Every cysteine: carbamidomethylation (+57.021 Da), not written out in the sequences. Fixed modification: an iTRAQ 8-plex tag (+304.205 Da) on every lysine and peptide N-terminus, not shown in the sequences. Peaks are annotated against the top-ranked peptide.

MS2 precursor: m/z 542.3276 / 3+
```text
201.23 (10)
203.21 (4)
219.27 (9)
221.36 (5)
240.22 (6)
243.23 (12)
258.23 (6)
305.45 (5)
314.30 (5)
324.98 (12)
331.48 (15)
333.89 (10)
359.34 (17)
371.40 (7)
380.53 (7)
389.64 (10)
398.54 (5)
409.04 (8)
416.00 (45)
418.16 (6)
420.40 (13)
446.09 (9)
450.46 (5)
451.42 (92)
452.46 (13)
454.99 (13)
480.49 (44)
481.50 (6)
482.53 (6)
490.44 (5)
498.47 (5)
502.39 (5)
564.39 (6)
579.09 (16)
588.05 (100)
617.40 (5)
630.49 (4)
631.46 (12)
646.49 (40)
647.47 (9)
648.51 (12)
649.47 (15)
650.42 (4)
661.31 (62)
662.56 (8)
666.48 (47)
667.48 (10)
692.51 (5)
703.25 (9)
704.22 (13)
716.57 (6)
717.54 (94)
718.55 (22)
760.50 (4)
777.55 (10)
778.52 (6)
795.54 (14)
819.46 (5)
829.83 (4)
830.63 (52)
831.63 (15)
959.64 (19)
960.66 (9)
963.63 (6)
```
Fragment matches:
451.42 → y1 +K
666.48 → y3 +QS
333.89 → y3^2+
795.54 → y4 +E
398.54 → y4^2+
454.99 → y5^2+ +L
490.44 → y6^2+ +A
420.40 → b1 +D
646.49 → b3 +LL
717.54 → b4 +A
359.34 → b4^2+
830.63 → b5 +L
416.00 → b5^2+
959.64 → b6 +E
480.49 → b6^2+
588.05 → b8^2+ +QS
648.51 → y3-18
649.47 → y3-17
777.55 → y4-18
579.09 → b8-18^2+
452.46 → y1 isotope
647.47 → b3 isotope
650.42 → y3-17 isotope
667.48 → y3 isotope
718.55 → b4 isotope
831.63 → b5 isotope
960.66 → b6 isotope
Putative peptide: DLLALEQSK (99%)
Monoisotopic mass: 1623.9657 Da
Precursor mass error: -2.9 ppm
Matched intensity: 70%
Backbone bonds with an ion: 6 of 8
Protein match: Pyruvate dehydrogenase phosphatase regulatory subunit, mitochondrial (Pdpr, A0A8I5ZQQ3)
Neutral mass: 1623.961 Da
Residues the ladder does not order: Q7-S8

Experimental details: Species: Rattus rattus. Experimental condition: material: INS-1E insulinoma cells; strain: INS-1E. The proteins were cleaved with trypsin. Tandem mass spectra were obtained on LTQ Orbitrap Velos by means of CID fragmentation. Low-resolution MS/MS; allow 0.5 m/z on fragment masses.